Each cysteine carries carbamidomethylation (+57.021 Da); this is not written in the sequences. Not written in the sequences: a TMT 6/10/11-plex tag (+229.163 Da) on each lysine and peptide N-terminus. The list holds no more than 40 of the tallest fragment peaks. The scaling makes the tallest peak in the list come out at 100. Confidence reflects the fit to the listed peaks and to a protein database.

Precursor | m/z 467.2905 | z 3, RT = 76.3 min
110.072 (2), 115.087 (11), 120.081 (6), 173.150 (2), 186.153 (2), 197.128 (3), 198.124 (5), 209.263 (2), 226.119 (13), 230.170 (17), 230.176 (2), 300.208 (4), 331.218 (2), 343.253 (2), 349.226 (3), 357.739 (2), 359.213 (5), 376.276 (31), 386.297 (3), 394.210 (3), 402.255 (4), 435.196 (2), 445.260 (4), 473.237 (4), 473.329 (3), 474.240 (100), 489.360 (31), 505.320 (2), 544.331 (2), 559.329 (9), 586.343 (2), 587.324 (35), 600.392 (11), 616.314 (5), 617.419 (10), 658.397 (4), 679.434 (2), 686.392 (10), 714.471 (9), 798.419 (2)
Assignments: 376.28: y1 +K, 489.36: y2 +L, 617.42: y3 +Q, 714.47: y4 +P, 357.74: y4²⁺, 359.21: b1 +E, 474.24: b2 +D, 587.32: b3 +I, 686.39: b4 +V, 600.39: y3-NH3, 349.23: y4-NH3²⁺, 331.22: a1, 559.33: a3, 658.40: a4, 197.13: int(VP), 198.12: int(PQ-CO), 226.12: int(PQ), 230.17: intact tag
Potential peptides:
- EDIVPQLK - confident, 99%
Modified residues: only the fixed ones | Calculated mass: 1398.8488 Da | Error: +0.6 ppm | Backbone bonds with an ion: 7 of 7 | Protein match: Myoferlin (MYOF, Q9NZM1) | Organism: Homo sapiens

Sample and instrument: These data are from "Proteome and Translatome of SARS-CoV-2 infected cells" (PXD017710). Organism of origin: Homo sapiens. Methanol/chloroform precipitation, urea lysis, LysC/trypsin digestion, C18 SepPak desalting, TMT labelling, pooling, high-pH reversed-phase fractionation (8 fractions); Q Exactive HF. Recorded for this sample: run type: fraction series; material: cells; fraction: 4. Proteolysis was carried out with trypsin. Fragmentation: HCD; instrument: Q Exactive HF.